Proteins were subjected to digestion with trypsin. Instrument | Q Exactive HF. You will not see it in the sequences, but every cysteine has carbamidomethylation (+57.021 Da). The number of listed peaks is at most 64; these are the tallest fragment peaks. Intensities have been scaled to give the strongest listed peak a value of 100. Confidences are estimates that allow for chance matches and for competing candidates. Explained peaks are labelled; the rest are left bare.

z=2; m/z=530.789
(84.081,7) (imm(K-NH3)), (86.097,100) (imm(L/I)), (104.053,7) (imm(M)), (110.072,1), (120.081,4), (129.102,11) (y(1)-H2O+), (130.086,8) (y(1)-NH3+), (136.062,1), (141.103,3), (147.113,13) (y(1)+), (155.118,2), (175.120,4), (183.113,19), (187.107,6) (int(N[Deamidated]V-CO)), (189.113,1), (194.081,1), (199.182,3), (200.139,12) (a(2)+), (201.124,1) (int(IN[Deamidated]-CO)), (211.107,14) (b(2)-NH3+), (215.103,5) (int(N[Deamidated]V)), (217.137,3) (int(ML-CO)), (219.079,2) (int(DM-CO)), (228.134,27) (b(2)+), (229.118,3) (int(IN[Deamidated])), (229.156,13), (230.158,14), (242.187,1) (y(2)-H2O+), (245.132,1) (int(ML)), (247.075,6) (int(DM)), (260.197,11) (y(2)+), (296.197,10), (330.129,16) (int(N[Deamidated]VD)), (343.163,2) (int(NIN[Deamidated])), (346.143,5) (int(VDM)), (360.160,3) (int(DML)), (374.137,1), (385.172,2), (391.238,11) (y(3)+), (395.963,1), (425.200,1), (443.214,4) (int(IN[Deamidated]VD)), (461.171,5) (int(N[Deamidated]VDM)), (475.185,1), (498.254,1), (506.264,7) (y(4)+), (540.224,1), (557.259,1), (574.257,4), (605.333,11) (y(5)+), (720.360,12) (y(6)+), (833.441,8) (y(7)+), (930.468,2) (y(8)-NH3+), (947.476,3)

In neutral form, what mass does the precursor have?
Neutral mass: 1059.563 Da; formula: (m/z − 1.00728) × 2.

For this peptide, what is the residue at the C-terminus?
K = lysine.

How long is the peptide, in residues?
Its length is 9 residues.

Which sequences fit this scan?
LNIN[Deamidated]VDMLK (0.99)

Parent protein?
FeS assembly ATPase SufC (HYPDE_35353, N0B8X3, Hyphomicrobium denitrificans), residues 133 to 141.